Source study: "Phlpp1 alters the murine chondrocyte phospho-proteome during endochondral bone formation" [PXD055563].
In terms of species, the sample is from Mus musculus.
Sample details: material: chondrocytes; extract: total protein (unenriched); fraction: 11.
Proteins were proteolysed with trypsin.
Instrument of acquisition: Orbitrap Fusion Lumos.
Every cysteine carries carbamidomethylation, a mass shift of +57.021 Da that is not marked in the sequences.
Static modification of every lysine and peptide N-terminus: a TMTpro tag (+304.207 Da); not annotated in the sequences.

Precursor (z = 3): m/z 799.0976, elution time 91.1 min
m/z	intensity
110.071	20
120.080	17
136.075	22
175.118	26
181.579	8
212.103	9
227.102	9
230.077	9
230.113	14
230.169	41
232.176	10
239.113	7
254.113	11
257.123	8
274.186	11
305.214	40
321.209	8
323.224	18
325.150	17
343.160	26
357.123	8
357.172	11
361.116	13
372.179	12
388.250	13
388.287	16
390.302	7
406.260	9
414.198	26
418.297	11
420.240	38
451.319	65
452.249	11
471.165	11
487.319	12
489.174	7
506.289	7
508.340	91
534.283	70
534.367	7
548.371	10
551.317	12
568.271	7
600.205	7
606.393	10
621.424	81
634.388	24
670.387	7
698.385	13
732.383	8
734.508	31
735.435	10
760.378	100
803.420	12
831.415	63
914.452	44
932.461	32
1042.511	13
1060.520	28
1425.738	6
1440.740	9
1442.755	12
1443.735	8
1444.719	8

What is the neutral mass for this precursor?
2394.271 Da, calculated as (m/z − 1.00728) × 3.

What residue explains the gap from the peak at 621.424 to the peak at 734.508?
Delta = 113.084; match: leucine or isoleucine (L/I) (residue mass 113.084).

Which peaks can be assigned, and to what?
mz,ion
212.103,NP internal
227.102,PE internal
230.077,ND internal
230.113,TQ internal
257.123,QQ internal
305.214,tag ion
343.160,NDL internal
361.116,MND internal
420.240,b1
451.319,y1
489.174,QMND internal
506.289,a2
508.340,y2
534.283,b2
621.424,y3
732.383,a4
734.508,y4
760.378,b4
803.420,a5
831.415,b5
914.452,b6-H2O
932.461,b6
1042.511,b7-H2O
1060.520,b7

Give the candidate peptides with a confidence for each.
DNPEATQQMNDLIIGK (confident, 99%)

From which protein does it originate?
E3 ubiquitin-protein ligase UBR4 (Ubr4, A2AN08), residues 3932 to 3947.

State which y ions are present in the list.
y1, y2, y3 and y4.